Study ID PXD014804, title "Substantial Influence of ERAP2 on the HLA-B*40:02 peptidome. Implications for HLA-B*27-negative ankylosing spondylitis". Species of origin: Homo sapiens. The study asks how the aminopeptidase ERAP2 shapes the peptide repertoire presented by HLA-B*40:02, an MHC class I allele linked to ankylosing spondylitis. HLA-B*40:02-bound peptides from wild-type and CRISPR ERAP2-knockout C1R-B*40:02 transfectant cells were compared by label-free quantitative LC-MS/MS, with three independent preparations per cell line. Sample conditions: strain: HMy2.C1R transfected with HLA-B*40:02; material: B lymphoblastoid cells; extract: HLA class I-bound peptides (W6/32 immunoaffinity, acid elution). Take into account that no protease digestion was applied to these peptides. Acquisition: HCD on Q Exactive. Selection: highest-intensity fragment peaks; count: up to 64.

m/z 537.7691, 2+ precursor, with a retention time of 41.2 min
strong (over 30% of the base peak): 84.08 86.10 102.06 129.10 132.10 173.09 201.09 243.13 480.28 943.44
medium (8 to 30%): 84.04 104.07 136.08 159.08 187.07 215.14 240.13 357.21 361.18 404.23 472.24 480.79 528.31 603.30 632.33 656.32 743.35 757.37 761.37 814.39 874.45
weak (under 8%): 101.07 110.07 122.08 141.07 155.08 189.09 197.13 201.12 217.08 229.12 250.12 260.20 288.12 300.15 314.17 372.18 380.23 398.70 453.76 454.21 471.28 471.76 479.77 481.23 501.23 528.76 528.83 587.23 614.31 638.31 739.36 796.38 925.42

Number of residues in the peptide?
Residues: 10.

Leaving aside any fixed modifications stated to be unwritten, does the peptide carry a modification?
None to report.

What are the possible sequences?
  KEVDPSTGEL - 0.99

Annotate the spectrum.
84.04 [imm. E-H2O] | 84.08 [imm. K-NH3] | 86.10 [imm. L/I] | 102.06 [imm. E] | 132.10 [y1] | 141.07 [int(TG-H2O)] | 159.08 [int(TG)] | 187.07 [int(GE)] | 189.09 [int(ST)] | 201.12 [int(EV-CO)] | 229.12 [int(EV)] | 240.13 [b2-H2O] | 243.13 [y2-H2O] | 288.12 [int(TGE)] | 300.15 [y3-H2O] | 357.21 [b3] | 398.70 [b8-H2O²⁺] | 472.24 [b4] | 528.76 [p-H2O²⁺] | 603.30 [y6] | 638.31 [b6-H2O] | 656.32 [b6] | 739.36 [b7-H2O] | 757.37 [b7] | 796.38 [b8-H2O] | 814.39 [b8] | 925.42 [b9-H2O] | 943.44 [b9]

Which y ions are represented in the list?
y1 and y6.